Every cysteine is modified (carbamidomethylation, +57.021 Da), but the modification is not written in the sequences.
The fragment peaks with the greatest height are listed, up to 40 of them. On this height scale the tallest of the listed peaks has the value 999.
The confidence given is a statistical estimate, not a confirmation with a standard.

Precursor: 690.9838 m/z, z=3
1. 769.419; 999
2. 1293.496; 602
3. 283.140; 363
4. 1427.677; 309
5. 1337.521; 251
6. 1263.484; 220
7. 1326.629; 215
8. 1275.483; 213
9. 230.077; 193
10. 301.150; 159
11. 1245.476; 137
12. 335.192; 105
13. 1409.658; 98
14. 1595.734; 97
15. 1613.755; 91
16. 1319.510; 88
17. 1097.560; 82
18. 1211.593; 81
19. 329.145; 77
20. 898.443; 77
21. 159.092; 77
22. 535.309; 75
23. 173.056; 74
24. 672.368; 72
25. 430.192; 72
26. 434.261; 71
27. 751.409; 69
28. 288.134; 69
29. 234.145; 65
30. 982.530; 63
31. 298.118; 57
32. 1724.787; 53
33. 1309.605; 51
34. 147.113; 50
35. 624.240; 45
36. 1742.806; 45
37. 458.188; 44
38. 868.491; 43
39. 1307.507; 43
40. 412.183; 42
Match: GDGVEWTN(deam)NDNVPHTVTSK, probability 85%; or GDGVEWTNN(deam)DNVPHTVTSK, probability 15%
PTMs: deamidation on N8
Elemental formula: C87H131N25O34
Precursor mass error: +0.3 ppm
Explained intensity: 61%
Bond coverage: 17 of 18
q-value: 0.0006
Protein match: Putative blue (Type 1) copper domain protein (NVIE_003430, A0A060HCS4)
Protein positions: 200-218
Fragment annotation (best match):
ion	m/z
y1	147.113
b2	173.056
b3	230.077
y2	234.145
int. WT	288.134
a4	301.150
b4	329.145
y3	335.192
a5	430.192
y4	434.261
b5	458.188
y5	535.309
y6	672.368
y7-H2O	751.409
y7	769.419
y8	868.491
y9	982.530
y10	1097.560
y11	1211.593
y12-NH3	1309.605
y12	1326.629
y13-H2O	1409.658
y13	1427.677
y14-H2O	1595.734
y14	1613.755
y15-H2O	1724.787
y15	1742.806

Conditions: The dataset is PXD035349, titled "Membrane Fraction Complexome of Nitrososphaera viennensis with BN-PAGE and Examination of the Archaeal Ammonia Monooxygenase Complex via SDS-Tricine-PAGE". In terms of species, the sample is from Nitrososphaera viennensis EN76. Experimental condition: strain: EN76; material: membrane fraction; medium: freshwater medium with ammonium chloride and pyruvate; setting: continuous bioreactor culture; extract: n-dodecyl-beta-D-maltoside solubilised membrane proteins, gel bands. Digestion of the proteins employed trypsin. The mass spectrometer used for acquisition was Q Exactive HF. These are deconvoluted peaks, so an ion of higher charge, the precursor included, can appear at its 1+ m/z.